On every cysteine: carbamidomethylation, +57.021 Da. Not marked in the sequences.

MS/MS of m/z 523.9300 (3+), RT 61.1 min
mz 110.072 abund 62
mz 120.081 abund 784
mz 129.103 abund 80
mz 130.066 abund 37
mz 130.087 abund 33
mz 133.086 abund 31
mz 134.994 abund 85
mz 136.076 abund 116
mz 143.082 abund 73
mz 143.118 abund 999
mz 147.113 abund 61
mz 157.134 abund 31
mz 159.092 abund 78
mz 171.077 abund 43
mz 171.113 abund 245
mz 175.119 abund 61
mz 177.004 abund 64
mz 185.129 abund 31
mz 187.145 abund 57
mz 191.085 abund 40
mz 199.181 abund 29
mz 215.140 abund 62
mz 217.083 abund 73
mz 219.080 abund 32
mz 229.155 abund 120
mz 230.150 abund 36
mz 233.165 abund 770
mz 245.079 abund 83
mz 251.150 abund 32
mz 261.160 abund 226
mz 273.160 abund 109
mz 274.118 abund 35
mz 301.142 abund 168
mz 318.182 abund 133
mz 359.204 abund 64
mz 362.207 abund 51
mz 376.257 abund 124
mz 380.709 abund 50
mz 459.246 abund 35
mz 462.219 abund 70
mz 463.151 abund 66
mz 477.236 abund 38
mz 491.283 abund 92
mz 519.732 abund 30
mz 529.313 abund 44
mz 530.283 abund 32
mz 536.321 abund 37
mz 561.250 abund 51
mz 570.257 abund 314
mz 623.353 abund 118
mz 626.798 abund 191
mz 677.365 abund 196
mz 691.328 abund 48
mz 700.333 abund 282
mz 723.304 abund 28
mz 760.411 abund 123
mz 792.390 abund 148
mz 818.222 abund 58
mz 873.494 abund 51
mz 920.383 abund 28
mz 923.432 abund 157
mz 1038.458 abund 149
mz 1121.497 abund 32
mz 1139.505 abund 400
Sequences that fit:
* GLFITDMDWDTKK: 90%
Formula: C71H108N16O22S
Bonds covered: 10 of 12
Protein: Beta,beta-carotene 15,15'-dioxygenase (BCO1, Q9HAY6)
Species: Homo sapiens
Residues whose order the peaks leave open: G1-L2, T11-K12
Peak assignments: 143.12 is a2, 120.08 is Imm-F, 233.17 is internal LF-CO, 1139.51 is y9, 570.26 is y9^2+, 700.33 is y11^2+, 171.11 is b2, 261.16 is internal LF, 677.37 is y5, 626.80 is y10^2+, 923.43 is y7, 1038.46 is y8, 792.39 is y6, 318.18 is b3, 376.26 is y3, 491.28 is y4, 129.10 is y1-H2O, 159.09 is Imm-W, 217.08 is internal TD, 462.22 is y7^2+, 463.15 is internal TDMD, 215.14 is internal IT, 147.11 is y1, 187.15 is internal IT-CO, 561.25 is y9-H2O^2+, 362.21 is internal FIT, 691.33 is y11-H2O^2+, 477.24 is internal FITD, 230.15 is internal TK, 130.09 is y1-NH3, 1121.50 is y9-H2O, 519.73 is y8^2+

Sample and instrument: Organism of origin: Homo sapiens. Fragmentation was carried out by HCD.